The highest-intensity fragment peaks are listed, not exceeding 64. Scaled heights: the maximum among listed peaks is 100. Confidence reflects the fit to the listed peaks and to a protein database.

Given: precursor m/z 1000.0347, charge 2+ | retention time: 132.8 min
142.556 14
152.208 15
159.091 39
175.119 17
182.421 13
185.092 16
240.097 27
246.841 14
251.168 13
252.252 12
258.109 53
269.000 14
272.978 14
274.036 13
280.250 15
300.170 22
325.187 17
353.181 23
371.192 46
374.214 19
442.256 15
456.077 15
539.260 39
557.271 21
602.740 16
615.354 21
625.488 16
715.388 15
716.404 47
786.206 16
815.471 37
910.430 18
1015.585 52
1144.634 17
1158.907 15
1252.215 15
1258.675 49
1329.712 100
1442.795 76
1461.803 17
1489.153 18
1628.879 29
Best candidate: EQLWLANESLVTQLQAR [firm]
Modified residues: none; Molecular formula: C88H143N25O28; Error: +0.7 ppm; Matched intensity: 68%; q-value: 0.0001; Protein: IQ motif containing GTPase activating protein 2 (IQGAP2, A0A671TM12); Residues: 742-758; Organism: Sparus aurata; Observed mass: 1998.055 Da
Labelled peaks:
y(1) 175.12
y(3) 374.21
y(5) 615.35
y(6) 716.40
y(7) 815.47
y(9) 1015.59
y(10) 1144.63
y(11) 1258.68
y(12) 1329.71
y(13) 1442.80
y(14) 1628.88
b(2) 258.11
b(3) 371.19
b(4) 557.27
b(2)-H2O 240.10
b(3)-H2O 353.18
b(4)-H2O 539.26
int LW 300.17
immonium W 159.09

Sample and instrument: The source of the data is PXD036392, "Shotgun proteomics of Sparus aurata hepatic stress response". The sample under study is from Sparus aurata. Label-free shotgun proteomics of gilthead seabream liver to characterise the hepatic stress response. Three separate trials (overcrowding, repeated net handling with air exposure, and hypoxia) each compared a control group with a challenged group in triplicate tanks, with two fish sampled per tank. The sample: material: liver; trial: net handling; time: 45 days. Enzymatic digestion was performed using trypsin. Source instrument: Q Exactive.